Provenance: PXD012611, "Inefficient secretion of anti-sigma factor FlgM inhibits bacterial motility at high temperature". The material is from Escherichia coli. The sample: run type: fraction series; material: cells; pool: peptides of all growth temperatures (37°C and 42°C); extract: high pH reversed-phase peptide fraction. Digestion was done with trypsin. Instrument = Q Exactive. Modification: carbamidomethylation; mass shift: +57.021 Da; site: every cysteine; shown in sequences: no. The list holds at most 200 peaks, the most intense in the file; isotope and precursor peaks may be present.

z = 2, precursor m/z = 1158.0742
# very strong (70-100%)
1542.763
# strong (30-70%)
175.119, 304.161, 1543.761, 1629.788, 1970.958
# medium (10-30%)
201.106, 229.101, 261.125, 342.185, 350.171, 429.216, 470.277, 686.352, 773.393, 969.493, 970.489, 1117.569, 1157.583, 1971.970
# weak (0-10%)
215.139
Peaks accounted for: 1542.763 y13, 1629.788 y14, 304.161 y2, 1970.958 y17, 175.119 y1, 1543.761 y13 isotope, 773.393 b7, 686.352 b6, 1971.970 y17 isotope, 1117.569 y9, 229.101 int PM, 342.185 int PML, 429.216 int PMLS, 470.277 int KPML, 201.106 int PM-CO
Likeliest peptide: SEKPMLSPQAELELLETDER (0.90)
Mods: none
Chemical formula: C98H163N25O37S
Bonds covered: 6 of 19
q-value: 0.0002
From protein: Der GTPase-activating protein YihI (yihI, Q8X8G9)
Protein positions: 87-106
Organism: Escherichia coli
Neutral mass: 2314.134 Da
Residues the ladder does not order: S1-K3, P4-L6, P8-E11, L12-D18